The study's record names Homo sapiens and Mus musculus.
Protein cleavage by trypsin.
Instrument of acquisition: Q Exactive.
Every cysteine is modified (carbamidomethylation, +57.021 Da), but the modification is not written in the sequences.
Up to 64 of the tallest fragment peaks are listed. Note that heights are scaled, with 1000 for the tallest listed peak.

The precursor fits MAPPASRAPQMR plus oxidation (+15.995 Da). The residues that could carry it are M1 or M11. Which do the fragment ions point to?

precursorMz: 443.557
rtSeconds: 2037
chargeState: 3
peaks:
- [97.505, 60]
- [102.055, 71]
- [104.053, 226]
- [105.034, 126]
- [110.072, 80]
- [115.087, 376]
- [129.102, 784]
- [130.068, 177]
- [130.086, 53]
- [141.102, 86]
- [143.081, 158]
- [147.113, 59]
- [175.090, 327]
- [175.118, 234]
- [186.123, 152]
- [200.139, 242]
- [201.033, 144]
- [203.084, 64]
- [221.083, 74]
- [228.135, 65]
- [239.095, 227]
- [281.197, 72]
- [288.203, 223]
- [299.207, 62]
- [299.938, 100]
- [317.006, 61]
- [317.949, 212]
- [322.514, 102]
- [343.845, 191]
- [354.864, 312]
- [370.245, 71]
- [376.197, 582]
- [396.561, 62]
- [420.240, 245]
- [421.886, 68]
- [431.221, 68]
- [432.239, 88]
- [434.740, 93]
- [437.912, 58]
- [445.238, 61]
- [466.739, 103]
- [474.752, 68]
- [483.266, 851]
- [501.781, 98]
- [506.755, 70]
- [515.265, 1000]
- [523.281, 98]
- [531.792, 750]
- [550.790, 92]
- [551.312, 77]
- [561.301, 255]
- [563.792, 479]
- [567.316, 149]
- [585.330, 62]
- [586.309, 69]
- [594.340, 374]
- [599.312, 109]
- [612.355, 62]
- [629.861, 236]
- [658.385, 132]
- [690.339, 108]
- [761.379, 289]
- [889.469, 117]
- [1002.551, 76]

A fit to y9++ at 515.265, y10++ at 563.792 and y11++ at 599.312 is obtained with M11 and not with M1. The site is M11: MAPPASRAPQM[+15.9949]R.

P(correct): 0.99
Ions assigned: 175.118 y1+, 431.221 y7++, 466.739 y8++, 515.265 y9++, 343.845 y9+++, 563.792 y10++, 376.197 y10+++, 599.312 y11++, 203.084 b2+, 483.266 y4-CH4SO+, 434.740 y8-CH4SO++, 506.755 y9-NH3++, 531.792 y10-CH4SO++, 175.090 a2+, 104.053 immonium M
Another precursor seems to contribute: AAGKLKAEGSEIR/3 at m/z 443.92, with 143.081 b2+, 288.203 y2+, 561.301 y5+, 690.339 y6+, 761.379 y7+, 889.469 y8+, 1002.551 y9+